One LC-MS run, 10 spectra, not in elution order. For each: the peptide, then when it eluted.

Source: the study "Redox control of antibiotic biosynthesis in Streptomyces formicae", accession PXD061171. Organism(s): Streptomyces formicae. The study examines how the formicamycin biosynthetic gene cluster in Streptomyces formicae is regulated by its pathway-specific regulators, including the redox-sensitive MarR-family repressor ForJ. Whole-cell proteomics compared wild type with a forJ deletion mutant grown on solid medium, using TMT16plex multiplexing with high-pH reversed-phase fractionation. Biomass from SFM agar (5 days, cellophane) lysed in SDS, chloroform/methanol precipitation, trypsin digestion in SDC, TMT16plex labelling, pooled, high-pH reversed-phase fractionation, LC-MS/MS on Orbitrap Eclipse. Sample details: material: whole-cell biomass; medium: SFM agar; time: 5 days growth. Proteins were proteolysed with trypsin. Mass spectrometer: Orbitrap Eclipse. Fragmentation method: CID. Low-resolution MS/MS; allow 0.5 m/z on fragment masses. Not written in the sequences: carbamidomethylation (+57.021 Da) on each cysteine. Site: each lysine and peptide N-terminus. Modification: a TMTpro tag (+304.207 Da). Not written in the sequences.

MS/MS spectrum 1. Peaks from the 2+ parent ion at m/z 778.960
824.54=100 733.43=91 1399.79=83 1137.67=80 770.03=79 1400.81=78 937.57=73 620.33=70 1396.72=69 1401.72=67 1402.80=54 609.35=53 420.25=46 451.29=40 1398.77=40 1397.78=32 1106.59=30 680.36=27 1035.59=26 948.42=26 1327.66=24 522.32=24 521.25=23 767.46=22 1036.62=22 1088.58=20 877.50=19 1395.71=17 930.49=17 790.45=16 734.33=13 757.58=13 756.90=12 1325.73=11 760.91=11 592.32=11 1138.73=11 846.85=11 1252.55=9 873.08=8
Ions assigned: b1 (420.25), y1 (451.29), b2 (521.25), y2 (522.32), a3 or y3-NH3 (592.32), y3 (609.35), b3 (620.33), y4 (680.36), b4 (733.43), b4+i (734.33), y5 (767.46), parent-H2O^2 (770.03), b5 (790.45), y6 (824.54), b6 (877.50), b7-H2O (930.49), y7 (937.57), b7 (948.42), b8 (1035.59), y8 (1036.62), b9-H2O (1088.58), b9 (1106.59), y9 (1137.67), y9+i (1138.73)
Best match: DTVLGSASAK
Confidence: secure, 99%
tR = 56.9 min

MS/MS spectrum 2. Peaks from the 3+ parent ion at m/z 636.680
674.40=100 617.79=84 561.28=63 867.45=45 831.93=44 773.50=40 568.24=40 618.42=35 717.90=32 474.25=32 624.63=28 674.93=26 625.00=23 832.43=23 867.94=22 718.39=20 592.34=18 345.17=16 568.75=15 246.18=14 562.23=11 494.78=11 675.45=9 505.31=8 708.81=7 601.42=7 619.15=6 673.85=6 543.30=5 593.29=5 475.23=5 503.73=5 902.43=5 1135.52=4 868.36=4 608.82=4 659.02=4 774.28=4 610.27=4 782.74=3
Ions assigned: y2 (246.18), y3 (345.17), y4 (474.25), y4+i (475.23), b7-H2O^2 (494.78), b7^2 (503.73), b2 (505.31), y5-H2O (543.30), y5 (561.28), y5+i (562.23), b8^2 (568.24), b3 (592.34), b3+i (593.29), y11-H2O^2 (601.42), b9-H2O^2 (608.82), y11^2 (610.27), b9^2 (617.79), y12^2 (659.02), y6 (674.40), b11-H2O^2 (708.81), b11^2 (717.90), y7 (773.50), b13^2 (831.93), b14^2 (867.45), y8 (902.43), b8 (1135.52)
Best match: TVSPSTEEVLSEVAR
Confidence: secure, 99%
tR = 74.1 min

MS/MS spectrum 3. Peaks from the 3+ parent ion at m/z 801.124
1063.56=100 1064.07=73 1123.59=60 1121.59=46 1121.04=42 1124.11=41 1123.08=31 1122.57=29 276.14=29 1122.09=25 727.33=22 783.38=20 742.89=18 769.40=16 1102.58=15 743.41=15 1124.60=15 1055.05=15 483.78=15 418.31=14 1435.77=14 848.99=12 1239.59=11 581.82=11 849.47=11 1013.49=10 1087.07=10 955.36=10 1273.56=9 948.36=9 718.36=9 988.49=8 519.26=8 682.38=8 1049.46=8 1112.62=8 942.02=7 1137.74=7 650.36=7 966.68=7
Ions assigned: y2 (276.14), b4^2 (483.78), y4 (519.26), b6^2 (581.82), b7^2 (650.36), y12^2 (718.36), b9^2 (742.89), b11^2 (848.99), b12^2 (942.02), b4 (966.68), y8 (988.49), y15^2 (1013.49), b14-NH3^2 or b14-H2O^2 (1055.05), b14^2 (1063.56), y9 (1102.58), y10 (1239.59), y12 (1435.77)
Best match: ATGKPVHNAIVWQDTR
Confidence: secure, 99%
tR = 56.3 min

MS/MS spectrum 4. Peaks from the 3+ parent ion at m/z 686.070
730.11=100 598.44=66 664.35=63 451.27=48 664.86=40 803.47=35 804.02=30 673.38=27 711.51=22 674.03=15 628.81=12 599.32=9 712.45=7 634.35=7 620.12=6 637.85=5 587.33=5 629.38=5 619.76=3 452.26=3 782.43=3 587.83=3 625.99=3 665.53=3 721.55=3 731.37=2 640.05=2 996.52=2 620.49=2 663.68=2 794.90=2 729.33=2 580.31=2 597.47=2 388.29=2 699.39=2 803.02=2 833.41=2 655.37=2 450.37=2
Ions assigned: y1 (451.27), y1+i (452.26), b8^2 (587.33), y2 (598.44), y2+i (599.32), b9-H2O^2 (628.81), b3 (634.35), b9^2 (637.85), y9^2 (663.68), b10-H2O^2 (664.35), b10^2 (673.38), y3 (711.51), y3+i (712.45), b11^2 (730.11), b4 (731.37), y4 (782.43), b12^2 (803.47)
Best match: LSEPPPFTTALFK
Confidence: secure, 99%
tR = 95.2 min

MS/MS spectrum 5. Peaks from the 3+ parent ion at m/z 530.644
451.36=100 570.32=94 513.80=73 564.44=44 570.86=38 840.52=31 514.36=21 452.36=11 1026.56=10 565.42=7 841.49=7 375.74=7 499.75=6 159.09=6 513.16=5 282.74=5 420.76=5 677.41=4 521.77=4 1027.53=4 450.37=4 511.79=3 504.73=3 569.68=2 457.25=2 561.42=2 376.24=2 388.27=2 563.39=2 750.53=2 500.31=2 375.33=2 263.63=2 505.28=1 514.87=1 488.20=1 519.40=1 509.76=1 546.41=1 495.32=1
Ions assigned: immonium W (159.09), y2^2 (282.74), y3^2 (375.74), b5^2 (420.76), y1 (451.36), y1+i (452.36), y4^2 (457.25), b6-H2O^2 (504.73), b6^2 (513.80), b7-H2O^2 (561.42), y2 (564.44), y2+i (565.42), b7^2 (570.32), b4 (677.41), y3 (750.53), b5 (840.52), b5+i (841.49), b6 (1026.56), b6+i (1027.53)
Best match: TGVDYWLK
Confidence: secure, 99%
tR = 81.2 min

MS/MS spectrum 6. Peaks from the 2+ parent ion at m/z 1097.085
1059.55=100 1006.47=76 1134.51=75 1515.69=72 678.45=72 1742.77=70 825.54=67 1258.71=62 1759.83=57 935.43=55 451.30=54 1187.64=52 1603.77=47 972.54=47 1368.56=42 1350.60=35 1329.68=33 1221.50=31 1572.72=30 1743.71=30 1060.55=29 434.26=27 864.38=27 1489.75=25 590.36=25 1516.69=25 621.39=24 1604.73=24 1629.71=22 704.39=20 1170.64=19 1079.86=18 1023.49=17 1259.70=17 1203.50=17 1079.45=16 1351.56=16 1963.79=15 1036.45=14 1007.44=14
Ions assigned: b1 (434.26), y1 (451.30), b3 (590.36), y3 (621.39), y4 (678.45), b4 (704.39), y5 (825.54), b5 (864.38), b6 (935.43), y6 (972.54), b7 (1006.47), b7+i (1007.44), y7 (1059.55), y7+i (1060.55), b8 (1134.51), y8-NH3 (1170.64), y8 (1187.64), b9-H2O (1203.50), b9 (1221.50), y9 (1258.71), y9+i (1259.70), y10 (1329.68), b10-H2O (1350.60), b10 (1368.56), y11 (1489.75), b11 (1515.69), b11+i (1516.69), b12 (1572.72), y12 (1603.77), y12+i (1604.73), b13 (1629.71), b14 (1742.77), b14+i (1743.71), y14 (1759.83)
Best match: EGVNCAAQSFFGGLK
Confidence: secure, 99%
tR = 86.2 min

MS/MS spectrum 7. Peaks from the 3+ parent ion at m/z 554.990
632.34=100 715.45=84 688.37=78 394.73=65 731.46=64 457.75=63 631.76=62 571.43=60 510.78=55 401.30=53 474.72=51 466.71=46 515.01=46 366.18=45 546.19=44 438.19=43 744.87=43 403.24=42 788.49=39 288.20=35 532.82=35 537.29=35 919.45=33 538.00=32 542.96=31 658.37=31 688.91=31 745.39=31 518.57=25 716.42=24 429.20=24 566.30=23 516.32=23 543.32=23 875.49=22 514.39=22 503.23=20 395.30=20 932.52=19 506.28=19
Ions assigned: y2 (288.20), y3 (401.30), y8-H2O^2 (429.20), y8^2 (438.19), y9^2 (466.71), b6^2 (474.72), b7^2 (503.23), y4 (514.39), y10^2 (516.32), b9-H2O^2 (566.30), y5 (571.43), b10^2 (631.76), y6 (658.37), b11^2 (688.37), y7 (715.45), y7+i (716.42), b4 (731.46), b12^2 (744.87), b5 (788.49), y8 (875.49), y9 (932.52)
Best match: VLDVGCGSGLLLR
Confidence: secure, 99%
tR = 85.7 min

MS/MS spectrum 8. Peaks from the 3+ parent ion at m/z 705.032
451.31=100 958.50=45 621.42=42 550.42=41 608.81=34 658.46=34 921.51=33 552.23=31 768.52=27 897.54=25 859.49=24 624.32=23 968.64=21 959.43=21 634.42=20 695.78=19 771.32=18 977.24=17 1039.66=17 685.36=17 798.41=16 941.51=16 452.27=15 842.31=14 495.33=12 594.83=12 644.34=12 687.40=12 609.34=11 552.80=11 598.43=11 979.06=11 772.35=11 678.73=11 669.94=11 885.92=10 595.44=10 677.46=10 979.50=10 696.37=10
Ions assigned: b6^2 or y5-H2O (552.23), b7^2 (608.81), b8^2 (658.46), y12^2 (678.73), y6 (685.36), y7 (798.41), b12^2 (885.92), y8 (897.54)
Best match: EWHACDLVLDQVPAR
Confidence: secure, 99%
tR = 74.0 min

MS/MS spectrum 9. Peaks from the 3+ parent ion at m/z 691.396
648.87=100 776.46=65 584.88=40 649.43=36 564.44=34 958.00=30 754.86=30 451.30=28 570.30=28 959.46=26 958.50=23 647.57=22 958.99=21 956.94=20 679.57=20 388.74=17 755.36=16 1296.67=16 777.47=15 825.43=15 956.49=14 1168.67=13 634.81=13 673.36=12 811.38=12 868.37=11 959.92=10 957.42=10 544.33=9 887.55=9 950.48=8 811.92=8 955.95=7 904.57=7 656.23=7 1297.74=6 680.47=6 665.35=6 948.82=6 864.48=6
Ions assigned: y4^2 (388.74), y1 (451.30), y2 (564.44), b7^2 (584.88), b8^2 (648.87), y3 or a3 (679.57), b10^2 (754.86), y4 (776.46), y4+i (777.47), b11^2 (811.38), a5 (864.48), y5-NH3 (887.55), y5 (904.57), b7 (1168.67), b8 (1296.67), b8+i (1297.74)
Best match: RVFANFEQPDLK
Confidence: secure, 99%
tR = 72.7 min

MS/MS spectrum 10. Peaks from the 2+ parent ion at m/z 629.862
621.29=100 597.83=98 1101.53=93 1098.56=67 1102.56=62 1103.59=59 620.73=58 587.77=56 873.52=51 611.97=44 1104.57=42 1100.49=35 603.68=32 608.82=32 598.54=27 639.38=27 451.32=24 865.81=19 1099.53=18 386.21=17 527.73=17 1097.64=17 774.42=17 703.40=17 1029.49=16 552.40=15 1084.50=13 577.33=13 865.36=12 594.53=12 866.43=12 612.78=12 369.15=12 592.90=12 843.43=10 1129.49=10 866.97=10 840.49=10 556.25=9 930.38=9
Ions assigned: y4-NH3 (369.15), y4 (386.21), y6 (556.25), parent-H2O^2 (621.29), b4 (703.40), b5 (774.42), y9 (840.49), b6 (873.52), b7 (930.38), b9 (1084.50)
Best match: NNGIAVGPGR
Confidence: secure, 99%
tR = 45.6 min